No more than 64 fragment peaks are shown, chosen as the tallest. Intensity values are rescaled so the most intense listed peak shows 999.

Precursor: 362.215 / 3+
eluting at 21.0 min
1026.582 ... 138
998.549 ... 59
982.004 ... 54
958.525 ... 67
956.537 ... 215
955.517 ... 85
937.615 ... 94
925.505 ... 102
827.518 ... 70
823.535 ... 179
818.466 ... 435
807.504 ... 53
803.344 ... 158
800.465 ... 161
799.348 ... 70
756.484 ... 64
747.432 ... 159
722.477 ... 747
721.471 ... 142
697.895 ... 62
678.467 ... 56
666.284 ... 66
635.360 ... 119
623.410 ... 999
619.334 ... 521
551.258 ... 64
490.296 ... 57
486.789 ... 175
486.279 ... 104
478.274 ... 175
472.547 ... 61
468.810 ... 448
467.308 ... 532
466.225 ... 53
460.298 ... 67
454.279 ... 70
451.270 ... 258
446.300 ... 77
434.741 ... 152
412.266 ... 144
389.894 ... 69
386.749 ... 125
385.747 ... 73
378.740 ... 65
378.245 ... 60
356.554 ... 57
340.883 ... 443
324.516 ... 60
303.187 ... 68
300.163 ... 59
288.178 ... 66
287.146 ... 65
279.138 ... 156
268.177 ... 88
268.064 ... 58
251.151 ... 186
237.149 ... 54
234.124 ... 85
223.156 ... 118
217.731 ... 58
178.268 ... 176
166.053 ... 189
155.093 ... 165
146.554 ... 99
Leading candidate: IHAKRVTIM[Oxidation]
Conf.: 99%
Other candidates: nothing close
Modified residues: oxidation on M9
Explained intensity: 64%
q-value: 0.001
Measured neutral mass: 1083.623 Da
Peak identities: 166.053 -> y1 | 223.156 -> a2 | 251.151 -> b2 | 268.177 -> c2 | 279.138 -> y2 | 340.883 -> p-64^3 | 412.266 -> c7^2 | 454.279 -> y8-64^2 | 460.298 -> b8^2 | 467.308 -> c4 | 468.810 -> c8^2 | 478.274 -> z8^2 | 486.279 -> y8^2 | 619.334 -> z5 | 623.410 -> c5 | 635.360 -> y5 | 721.471 -> c6-1 | 722.477 -> c6 | 747.432 -> z6 | 818.466 -> z7 | 823.535 -> c7 | 955.517 -> z8 | 956.537 -> z8+1

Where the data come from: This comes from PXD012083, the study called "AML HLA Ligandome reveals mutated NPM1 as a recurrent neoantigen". The specimen is from Homo sapiens. The sample: clinical group: acute myeloid leukemia; extract: HLA-bound peptides (immunoprecipitation). Prep note: protease digestion skipped. Tandem mass spectra were obtained by EThcD.